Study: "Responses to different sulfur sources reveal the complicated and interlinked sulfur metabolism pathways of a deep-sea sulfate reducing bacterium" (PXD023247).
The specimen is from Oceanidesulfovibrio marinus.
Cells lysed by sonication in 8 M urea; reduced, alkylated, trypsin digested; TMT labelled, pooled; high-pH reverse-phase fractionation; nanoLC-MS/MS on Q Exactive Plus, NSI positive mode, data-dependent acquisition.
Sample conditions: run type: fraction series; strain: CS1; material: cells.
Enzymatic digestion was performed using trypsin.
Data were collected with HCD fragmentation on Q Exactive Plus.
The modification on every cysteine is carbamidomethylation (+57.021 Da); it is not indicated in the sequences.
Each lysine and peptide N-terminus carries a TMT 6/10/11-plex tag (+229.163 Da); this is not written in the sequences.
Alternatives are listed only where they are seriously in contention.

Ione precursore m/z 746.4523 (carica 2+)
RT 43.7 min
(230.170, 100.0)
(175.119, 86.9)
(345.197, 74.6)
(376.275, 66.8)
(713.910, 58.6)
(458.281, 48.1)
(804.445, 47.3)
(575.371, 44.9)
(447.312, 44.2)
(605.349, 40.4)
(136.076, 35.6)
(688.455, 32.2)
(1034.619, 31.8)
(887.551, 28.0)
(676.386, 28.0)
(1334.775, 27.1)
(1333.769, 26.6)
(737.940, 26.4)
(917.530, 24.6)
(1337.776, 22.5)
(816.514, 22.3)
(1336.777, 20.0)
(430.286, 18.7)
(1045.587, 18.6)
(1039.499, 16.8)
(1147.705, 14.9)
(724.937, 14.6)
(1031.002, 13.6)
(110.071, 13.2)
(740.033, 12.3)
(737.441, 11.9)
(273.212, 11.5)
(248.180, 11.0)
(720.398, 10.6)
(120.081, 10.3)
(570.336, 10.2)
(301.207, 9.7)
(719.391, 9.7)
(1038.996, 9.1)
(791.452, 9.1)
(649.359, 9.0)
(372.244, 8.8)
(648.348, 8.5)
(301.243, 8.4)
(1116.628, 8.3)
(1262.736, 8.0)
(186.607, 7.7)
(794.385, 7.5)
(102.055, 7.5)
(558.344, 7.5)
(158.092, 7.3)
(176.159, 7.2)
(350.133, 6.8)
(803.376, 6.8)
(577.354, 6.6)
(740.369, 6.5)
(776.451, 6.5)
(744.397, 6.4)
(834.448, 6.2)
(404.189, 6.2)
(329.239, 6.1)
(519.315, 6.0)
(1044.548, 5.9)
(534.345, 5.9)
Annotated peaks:
376.275: y(1)
447.312: y(2)
575.371: y(3)
688.455: y(4)
816.514: y(5)
887.551: y(6)
1034.619: y(7)
1147.705: y(8)
345.197: b(1)
458.281: b(2)
605.349: b(3)
676.386: b(4)
804.445: b(5)
917.530: b(6)
1045.587: b(7)
1116.628: b(8)
558.344: y(3)-NH3
430.286: a(2)
577.354: a(3)
776.451: a(5)
737.441: p-H2O^2
737.940: p-NH3^2
120.081: imm F
230.170: tag ion
Assignment: DIFAQIQAK
Conf.: almost certain, 99%
Mods: only the fixed ones
Formula: C63[13C]8H116N14[15N]2O18
Calculated monoisotopic mass: 1490.8863 Da
Bond coverage: 8 of 8
Protein match: Restriction endonuclease subunit R (E8L03_10900, A0ABX6NGR6)
Protein's organism: Oceanidesulfovibrio marinus
Observed mass: 1490.890 Da
Order not shown by the fragments: none